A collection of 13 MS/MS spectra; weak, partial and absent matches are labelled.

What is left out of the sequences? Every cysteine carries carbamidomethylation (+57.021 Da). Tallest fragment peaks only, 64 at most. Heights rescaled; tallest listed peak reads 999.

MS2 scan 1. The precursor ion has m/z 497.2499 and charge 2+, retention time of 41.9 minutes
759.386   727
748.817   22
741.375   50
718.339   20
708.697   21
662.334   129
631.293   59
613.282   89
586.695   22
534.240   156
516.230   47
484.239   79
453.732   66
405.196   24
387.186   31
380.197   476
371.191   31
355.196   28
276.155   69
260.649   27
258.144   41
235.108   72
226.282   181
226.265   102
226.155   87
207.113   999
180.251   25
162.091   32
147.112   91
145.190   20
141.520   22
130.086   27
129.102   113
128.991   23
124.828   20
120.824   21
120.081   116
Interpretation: SFPKEEEK
Probability correct: 99%
Molecular formula: C44H68N10O16
Precursor error: +3.8 ppm
Matched intensity: 86%
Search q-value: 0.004
Taxon: Chlamydomonas reinhardtii
Residues whose order the peaks leave open: none
Annotation: 120.081: F immonium; 129.102: y(1)-H2O+; 130.086: y(1)-NH3+; 147.112: y(1)+; 207.113: a(2)+; 226.155: int(PK); 235.108: b(2)+; 258.144: y(2)-H2O+; 276.155: y(2)+; 355.196: int(PKE); 371.191: y(6)-H2O++; 380.197: y(6)++; 387.186: y(3)-H2O+; 405.196: y(3)+; 453.732: y(7)++; 484.239: int(PKEE); 516.230: y(4)-H2O+; 534.240: y(4)+; 613.282: int(PKEEE); 662.334: y(5)+; 718.339: b(6)+; 741.375: y(6)-H2O+; 759.386: y(6)+

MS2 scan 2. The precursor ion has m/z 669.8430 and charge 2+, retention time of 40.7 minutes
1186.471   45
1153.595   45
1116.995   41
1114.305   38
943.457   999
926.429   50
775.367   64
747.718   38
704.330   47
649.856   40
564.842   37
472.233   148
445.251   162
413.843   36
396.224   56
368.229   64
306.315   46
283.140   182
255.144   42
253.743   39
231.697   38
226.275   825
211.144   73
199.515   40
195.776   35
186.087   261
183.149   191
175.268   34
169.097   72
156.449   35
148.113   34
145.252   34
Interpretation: ANPIPAASGN(deam)GNVR
Probability correct: 90%
Molecular formula: C55H91N19O20
Precursor error: +2.0 ppm
Matched intensity: 63%
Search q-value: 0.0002
Taxon: Chlamydomonas reinhardtii
Residues whose order the peaks leave open: A1-N2, P5-A6, S8-N10, G11-R14
Annotation: 169.097: int(PA); 183.149: int(PI-CO); 186.087: b(2)+; 211.144: int(PI); 255.144: a(3)+; 283.140: b(3)+; 368.229: a(4)+; 396.224: b(4)+; 445.251: y(4)+; 472.233: y(10)++; 704.330: y(7)+; 775.367: y(8)+; 926.429: y(10)-NH3+; 943.457: y(10)+; 1153.595: y(12)+

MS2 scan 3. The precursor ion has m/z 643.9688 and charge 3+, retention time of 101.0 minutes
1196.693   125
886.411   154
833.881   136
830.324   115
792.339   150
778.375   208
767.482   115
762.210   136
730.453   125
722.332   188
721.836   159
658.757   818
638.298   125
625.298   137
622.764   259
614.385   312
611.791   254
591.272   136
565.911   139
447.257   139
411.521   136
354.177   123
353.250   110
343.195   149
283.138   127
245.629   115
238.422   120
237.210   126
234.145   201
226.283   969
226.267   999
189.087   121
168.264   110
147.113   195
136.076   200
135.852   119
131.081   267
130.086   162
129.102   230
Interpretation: GTSELGYPGGPFDPLGLSK with a calcium ion in place of two protons (+37.947 Da) (unlocalised)
Probability correct: 40%
Annotation: 129.102: y(1)-H2O+; 130.086: y(1)-NH3+; 131.081: a(2)+; 136.076: Y immonium; 147.113: y(1)+; 234.145: y(2)+; 611.791: y(12)++; 614.385: y(6)+; 638.298: p-NH3+++; 721.836: y(14)++; 722.332: y(14)++ M+1; 778.375: y(15)++; 886.411: y(17)++

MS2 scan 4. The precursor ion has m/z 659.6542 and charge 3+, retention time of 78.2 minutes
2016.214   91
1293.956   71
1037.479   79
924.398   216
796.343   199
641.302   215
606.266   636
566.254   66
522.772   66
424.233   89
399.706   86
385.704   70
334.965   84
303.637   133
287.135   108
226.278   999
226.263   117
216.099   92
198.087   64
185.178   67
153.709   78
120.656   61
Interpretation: ASGALVDSPAAIQW(kyn)PSSCR
Probability correct: 40%
Annotation: 198.087: b(3)-H2O+; 216.099: b(3)+; 287.135: b(4)+; 303.637: y(5)++; 606.266: y(5)+; 796.343: y(6)+; 924.398: y(7)+; 1037.479: y(8)+

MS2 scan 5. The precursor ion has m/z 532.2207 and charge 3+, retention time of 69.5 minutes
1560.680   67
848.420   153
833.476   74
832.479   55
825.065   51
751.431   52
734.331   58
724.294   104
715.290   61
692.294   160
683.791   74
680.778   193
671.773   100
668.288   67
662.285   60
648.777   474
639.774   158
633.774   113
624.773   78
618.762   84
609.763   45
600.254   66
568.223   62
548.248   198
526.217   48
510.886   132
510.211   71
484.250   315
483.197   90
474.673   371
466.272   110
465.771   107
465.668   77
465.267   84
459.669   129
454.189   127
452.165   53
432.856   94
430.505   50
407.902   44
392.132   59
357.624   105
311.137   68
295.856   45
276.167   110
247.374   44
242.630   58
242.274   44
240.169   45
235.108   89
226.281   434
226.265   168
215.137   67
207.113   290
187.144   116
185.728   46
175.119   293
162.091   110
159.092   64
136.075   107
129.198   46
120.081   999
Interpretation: FSPQSSFEVPM(ox)ER, carrying a calcium ion in place of two protons (+37.947 Da) at an undetermined site
Probability correct: 40%
Annotation: 120.081: F immonium; 175.119: y(1)+; 207.113: a(2)+; 235.108: b(2)+; 454.189: y(11)+++; 483.197: y(12)+++; 484.250: y(4)-CH4SO+; 510.886: p-CH4SO+++; 526.217: p-H2O+++; 548.248: y(4)+; 568.223: y(9)++; 648.777: y(11)-CH4SO++; 671.773: y(11)-H2O++; 680.778: y(11)++; 692.294: y(12)-CH4SO++; 715.290: y(12)-H2O++; 724.294: y(12)++

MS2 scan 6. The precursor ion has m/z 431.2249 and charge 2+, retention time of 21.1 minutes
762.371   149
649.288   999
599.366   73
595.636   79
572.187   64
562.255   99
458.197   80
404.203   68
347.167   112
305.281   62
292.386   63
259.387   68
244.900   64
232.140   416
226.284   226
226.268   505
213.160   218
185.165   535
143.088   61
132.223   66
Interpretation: VLSSQN(deam)GR
Probability correct: 99%
Molecular formula: C34H60N12O14
Precursor error: +0.1 ppm
Matched intensity: 65%
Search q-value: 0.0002
Residues whose order the peaks leave open: S4-Q5, G7-R8
Annotation: 185.165: a(2)+; 213.160: b(2)+; 232.140: y(2)+; 347.167: y(3)+; 458.197: y(4)-NH3+; 562.255: y(5)+; 649.288: y(6)+; 762.371: y(7)+

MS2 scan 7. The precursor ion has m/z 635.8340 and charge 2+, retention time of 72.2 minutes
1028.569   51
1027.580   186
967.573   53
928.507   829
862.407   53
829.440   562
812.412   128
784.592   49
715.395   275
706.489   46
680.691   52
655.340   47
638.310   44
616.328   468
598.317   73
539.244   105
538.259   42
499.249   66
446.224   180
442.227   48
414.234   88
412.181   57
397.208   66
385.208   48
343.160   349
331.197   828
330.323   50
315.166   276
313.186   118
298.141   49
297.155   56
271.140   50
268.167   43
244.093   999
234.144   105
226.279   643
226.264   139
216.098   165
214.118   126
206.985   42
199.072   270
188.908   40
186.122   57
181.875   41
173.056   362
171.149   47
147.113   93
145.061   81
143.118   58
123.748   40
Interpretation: N(deam)GAVVNVGIDPSK
Probability correct: 98%
Molecular formula: C54H91N15O20
Precursor error: -2.4 ppm
Matched intensity: 77%
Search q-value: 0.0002
Taxon: Chlamydomonas reinhardtii
Residues whose order the peaks leave open: N1-G2, G8-I9
Annotation: 145.061: a(2)+; 147.113: y(1)+; 173.056: b(2)+; 186.122: int(VN-CO); 214.118: int(VN); 216.098: a(3)+; 234.144: y(2)+; 244.093: b(3)+; 271.140: int(NVG); 313.186: y(3)-H2O+; 315.166: a(4)+; 331.197: y(3)+; 343.160: b(4)+; 385.208: int(VGID); 414.234: a(5)+; 442.227: b(5)+; 446.224: y(4)+; 538.259: b(6)-H2O+; 539.244: b(6)-NH3+; 598.317: y(6)-H2O+; 616.328: y(6)+; 638.310: b(7)-NH3+; 655.340: b(7)+; 715.395: y(7)+; 812.412: y(8)-NH3+; 829.440: y(8)+; 928.507: y(9)+; 1027.580: y(10)+

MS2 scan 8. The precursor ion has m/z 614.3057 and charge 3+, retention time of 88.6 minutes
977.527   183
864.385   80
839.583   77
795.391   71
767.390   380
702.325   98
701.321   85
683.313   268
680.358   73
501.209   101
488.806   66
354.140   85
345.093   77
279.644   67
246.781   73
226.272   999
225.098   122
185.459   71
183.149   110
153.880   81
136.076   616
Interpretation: HSEFISYPISLW(kyn)TEK
Probability correct: 85%
Molecular formula: C86H125N19O26
Precursor error: -4.9 ppm
Matched intensity: 53%
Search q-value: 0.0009
Taxon: Chlamydomonas reinhardtii
Residues whose order the peaks leave open: H1-S2, I5-S6, P8-I9, L11-K15
Annotation: 136.076: Y immonium; 225.098: b(2)+; 354.140: b(3)+; 501.209: b(4)+; 680.358: y(5)+; 683.313: b(6)-H2O+; 701.321: b(6)+; 767.390: y(6)+; 864.385: b(7)+; 977.527: y(8)+

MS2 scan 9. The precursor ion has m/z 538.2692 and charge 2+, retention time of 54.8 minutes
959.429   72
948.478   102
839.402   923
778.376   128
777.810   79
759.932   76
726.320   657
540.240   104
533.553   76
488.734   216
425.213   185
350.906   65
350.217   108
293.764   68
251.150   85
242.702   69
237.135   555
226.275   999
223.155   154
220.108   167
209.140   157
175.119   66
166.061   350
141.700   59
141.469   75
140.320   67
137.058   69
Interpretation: VHIWDYSR
Probability correct: 99%
Molecular formula: C50H70N14O13
Precursor error: -0.8 ppm
Matched intensity: 57%
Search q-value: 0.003
Taxon: Chlamydomonas reinhardtii
Residues whose order the peaks leave open: Y6-S7
Annotation: 175.119: y(1)+; 209.140: a(2)+; 223.155: int(HI-CO); 237.135: b(2)+; 251.150: int(HI); 350.217: b(3)+; 425.213: y(3)+; 488.734: y(7)++; 540.240: y(4)+; 726.320: y(5)+; 839.402: y(6)+; 959.429: y(7)-NH3+

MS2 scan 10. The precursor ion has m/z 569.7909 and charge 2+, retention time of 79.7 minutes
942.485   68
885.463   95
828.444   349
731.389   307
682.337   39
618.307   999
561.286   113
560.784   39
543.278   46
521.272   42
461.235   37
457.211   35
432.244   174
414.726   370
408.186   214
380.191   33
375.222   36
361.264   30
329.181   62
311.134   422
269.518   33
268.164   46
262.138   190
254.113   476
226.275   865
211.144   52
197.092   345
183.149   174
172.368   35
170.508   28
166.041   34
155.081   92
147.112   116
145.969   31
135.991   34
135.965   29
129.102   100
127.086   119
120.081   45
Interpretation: VN(-nh3)GGPLGEGLDK
Probability correct: 75%
Annotation: 127.086: int(GP-CO); 129.102: y(1)-H2O+; 147.112: y(1)+; 155.081: int(GP); 183.149: int(PL-CO); 197.092: b(2)+; 211.144: int(PL); 254.113: b(3)+; 262.138: y(2)+; 268.164: int(GPL); 311.134: b(4)+; 375.222: y(3)+; 380.191: a(5)+; 408.186: b(5)+; 414.726: y(8)++; 432.244: y(4)+; 521.272: b(6)+; 543.278: y(5)-H2O+; 560.784: p-H2O++; 561.286: y(5)+; 618.307: y(6)+; 731.389: y(7)+; 828.444: y(8)+; 885.463: y(9)+; 942.485: y(10)+

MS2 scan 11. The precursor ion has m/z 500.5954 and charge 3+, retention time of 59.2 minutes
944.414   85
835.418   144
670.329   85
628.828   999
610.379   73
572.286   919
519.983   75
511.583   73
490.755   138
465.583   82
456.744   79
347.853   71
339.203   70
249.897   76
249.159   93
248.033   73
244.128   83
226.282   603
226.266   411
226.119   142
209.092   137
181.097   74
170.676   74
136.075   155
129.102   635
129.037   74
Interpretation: DKLYQFSW(kyn)RPR
Probability correct: 35%
Annotation: 136.075: Y immonium; 226.119: b(2)-H2O+; 244.128: b(2)+; 339.203: b(3)-H2O+; 490.755: y(7)++; 572.286: y(8)++; 628.828: y(9)++; 835.418: y(6)-NH3+

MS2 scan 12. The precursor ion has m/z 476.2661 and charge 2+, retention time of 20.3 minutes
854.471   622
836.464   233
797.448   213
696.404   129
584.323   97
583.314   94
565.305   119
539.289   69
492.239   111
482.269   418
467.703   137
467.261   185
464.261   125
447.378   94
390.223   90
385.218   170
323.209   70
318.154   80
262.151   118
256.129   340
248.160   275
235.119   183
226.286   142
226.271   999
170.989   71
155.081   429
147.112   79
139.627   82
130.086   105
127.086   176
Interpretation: PGTITPHTK
Probability correct: 99%
Molecular formula: C42H70N12O13
Precursor error: -0.9 ppm
Matched intensity: 66%
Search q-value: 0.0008
Taxon: Chlamydomonas reinhardtii
Residues whose order the peaks leave open: none
Annotation: 127.086: a(2)+; 130.086: y(1)-NH3+; 147.112: y(1)+; 155.081: b(2)+; 235.119: int(PH); 248.160: y(2)+; 256.129: b(3)+; 385.218: y(3)+; 390.223: y(7)-H2O++; 464.261: y(4)-H2O+; 467.261: p-H2O++; 482.269: y(4)+; 565.305: y(5)-H2O+; 583.314: y(5)+; 696.404: y(6)+; 797.448: y(7)+; 836.464: y(8)-H2O+; 854.471: y(8)+

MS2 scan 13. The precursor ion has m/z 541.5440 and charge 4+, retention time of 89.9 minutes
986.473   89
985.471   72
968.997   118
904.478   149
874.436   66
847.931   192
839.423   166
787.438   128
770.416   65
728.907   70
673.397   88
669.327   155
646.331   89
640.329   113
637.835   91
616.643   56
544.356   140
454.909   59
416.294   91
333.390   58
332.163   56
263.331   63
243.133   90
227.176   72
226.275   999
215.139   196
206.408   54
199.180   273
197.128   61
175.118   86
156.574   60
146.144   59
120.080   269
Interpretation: ILELW(kyn)DRLDAFNEQLKR
Probability correct: 85%
Molecular formula: C97H155N27O29
Precursor error: -0.7 ppm
Matched intensity: 52%
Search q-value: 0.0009
Residues whose order the peaks leave open: W5-F11, L15-K16
Annotation: 120.080: F immonium; 175.118: y(1)+; 199.180: a(2)+; 215.139: int(LE-CO); 227.176: b(2)+; 243.133: int(LE); 416.294: y(3)+; 544.356: y(4)+; 646.331: y(15)+++; 673.397: y(5)+; 770.416: y(6)-NH3+; 787.438: y(6)+; 839.423: y(13)-NH3++; 847.931: y(13)++; 874.436: b(14)++; 904.478: y(14)++; 968.997: y(15)++

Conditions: The study covers Synechocystis sp. PCC 6803 and Chlamydomonas reinhardtii. The study identifies interaction partners of the chloroplast protein VIA1 and the thylakoid remodelling factor VIPP1, using FLAG and anti-VIPP1 co-immunoprecipitation with mass spectrometry in Chlamydomonas reinhardtii under standard and high light, in wild type and via1 backgrounds, with bead-only or untagged controls. A FLAG IP of a tagged VIA1 ortholog in Synechocystis sp. PCC 6803 tests conservation. Sample details: extract: co-immunoprecipitation eluate, in-gel trypsin digest. Enzyme: trypsin. The technique used to fragment the peptides was HCD.